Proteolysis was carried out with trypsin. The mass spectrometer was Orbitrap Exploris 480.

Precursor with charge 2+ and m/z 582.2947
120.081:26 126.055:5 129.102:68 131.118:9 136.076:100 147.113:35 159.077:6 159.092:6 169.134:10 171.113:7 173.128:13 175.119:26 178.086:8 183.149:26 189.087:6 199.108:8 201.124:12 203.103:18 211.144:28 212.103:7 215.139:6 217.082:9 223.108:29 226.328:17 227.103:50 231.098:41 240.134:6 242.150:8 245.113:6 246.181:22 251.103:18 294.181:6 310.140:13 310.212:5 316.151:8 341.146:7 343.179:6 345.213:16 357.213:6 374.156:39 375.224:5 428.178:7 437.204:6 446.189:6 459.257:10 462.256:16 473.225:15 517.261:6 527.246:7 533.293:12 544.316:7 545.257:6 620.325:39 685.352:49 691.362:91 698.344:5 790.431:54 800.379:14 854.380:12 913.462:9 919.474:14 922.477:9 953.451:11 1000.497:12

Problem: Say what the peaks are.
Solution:
y1 +K 147.113
y2 +V 246.181
y3 +E 375.224
y4 +S 462.256
y5 +A 533.293
y6 +S 620.325
y7 +A 691.362
y8 +V 790.431
y9 +E 919.474
b2 +(ac)-TT 245.113
b3 +E 374.156
b4 +V 473.225
y1-18 129.102
y3-18 357.213
b2-18 227.103
int. SEV 316.151

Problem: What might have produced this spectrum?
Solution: (ac)-TTEVASASEVK (secure)

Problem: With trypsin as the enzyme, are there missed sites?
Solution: Zero.